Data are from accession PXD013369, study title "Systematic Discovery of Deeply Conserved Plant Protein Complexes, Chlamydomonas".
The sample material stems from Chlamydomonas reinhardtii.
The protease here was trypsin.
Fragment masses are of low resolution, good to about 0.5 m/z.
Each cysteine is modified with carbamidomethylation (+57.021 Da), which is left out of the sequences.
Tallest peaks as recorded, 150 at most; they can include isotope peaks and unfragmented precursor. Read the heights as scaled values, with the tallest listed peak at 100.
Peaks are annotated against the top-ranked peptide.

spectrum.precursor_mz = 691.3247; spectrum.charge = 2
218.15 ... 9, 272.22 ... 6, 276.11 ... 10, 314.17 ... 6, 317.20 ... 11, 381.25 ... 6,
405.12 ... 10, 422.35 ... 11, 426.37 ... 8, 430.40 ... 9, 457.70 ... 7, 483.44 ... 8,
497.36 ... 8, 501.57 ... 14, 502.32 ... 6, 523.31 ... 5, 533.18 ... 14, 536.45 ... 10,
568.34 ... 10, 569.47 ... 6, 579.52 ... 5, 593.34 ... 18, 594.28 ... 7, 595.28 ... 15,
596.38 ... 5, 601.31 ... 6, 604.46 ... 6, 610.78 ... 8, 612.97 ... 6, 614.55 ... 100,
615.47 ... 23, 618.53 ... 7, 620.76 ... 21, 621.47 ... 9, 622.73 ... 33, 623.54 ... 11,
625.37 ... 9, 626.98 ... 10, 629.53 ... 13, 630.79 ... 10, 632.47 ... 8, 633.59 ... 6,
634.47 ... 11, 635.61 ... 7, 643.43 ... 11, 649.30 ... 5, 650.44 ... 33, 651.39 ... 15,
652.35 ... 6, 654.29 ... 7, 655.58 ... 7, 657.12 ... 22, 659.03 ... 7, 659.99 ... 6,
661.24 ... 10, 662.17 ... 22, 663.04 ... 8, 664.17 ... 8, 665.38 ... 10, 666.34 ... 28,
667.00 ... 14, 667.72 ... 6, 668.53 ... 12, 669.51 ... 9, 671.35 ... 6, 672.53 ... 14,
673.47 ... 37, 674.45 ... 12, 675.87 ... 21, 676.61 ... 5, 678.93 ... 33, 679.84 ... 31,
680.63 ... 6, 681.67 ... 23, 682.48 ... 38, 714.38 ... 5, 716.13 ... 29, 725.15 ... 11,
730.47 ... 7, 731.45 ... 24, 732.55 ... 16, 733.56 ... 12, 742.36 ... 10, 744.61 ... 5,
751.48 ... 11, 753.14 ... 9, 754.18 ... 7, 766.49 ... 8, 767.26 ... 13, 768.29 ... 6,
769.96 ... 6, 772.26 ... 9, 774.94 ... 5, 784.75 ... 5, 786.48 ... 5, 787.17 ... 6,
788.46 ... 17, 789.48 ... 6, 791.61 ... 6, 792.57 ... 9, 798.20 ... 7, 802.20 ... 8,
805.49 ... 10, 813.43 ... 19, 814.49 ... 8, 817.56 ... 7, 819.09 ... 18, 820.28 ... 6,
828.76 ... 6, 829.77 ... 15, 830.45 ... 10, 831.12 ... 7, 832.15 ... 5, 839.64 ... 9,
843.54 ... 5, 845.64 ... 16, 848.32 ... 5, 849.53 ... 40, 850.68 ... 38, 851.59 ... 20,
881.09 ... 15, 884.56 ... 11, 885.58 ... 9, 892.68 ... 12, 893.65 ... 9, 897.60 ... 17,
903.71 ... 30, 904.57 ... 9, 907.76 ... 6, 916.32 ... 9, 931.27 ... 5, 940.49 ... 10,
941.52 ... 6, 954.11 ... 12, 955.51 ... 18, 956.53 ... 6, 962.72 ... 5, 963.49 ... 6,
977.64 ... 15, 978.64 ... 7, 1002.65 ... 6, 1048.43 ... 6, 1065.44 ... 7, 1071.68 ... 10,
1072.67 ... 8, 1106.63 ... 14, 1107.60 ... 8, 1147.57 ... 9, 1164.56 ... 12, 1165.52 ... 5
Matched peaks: 218.15 [y2] | 276.11 [b2] | 317.20 [y3] | 405.12 [b3] | 430.40 [y4] | 533.18 [b4] | 682.48 [parent-H2O(2+)] | 767.26 [b6] | 768.29 [b6+i] | 849.53 [y8] | 977.64 [y9] | 978.64 [y9+i] | 1048.43 [b9-NH3] | 1065.44 [b9] | 1106.63 [y10] | 1107.60 [y10+i] | 1147.57 [b10-NH3] | 1164.56 [b10] | 1165.52 [b10+i]
Peptide call: DCEQYANALVAK (confidence 0.99)
Precursor mass error: +0.3 ppm; Cleavages seen: 7 of 11; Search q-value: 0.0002; Protein: Uncharacterized protein (CHLRE_06g289950v5, A0A2K3DQ74); Residues: 396-407; Protein's organism: Chlamydomonas reinhardtii; Measured neutral mass: 1380.635 Da; Order taken from the database: D1-C2, Y5-A6, N7-A8, A11-K12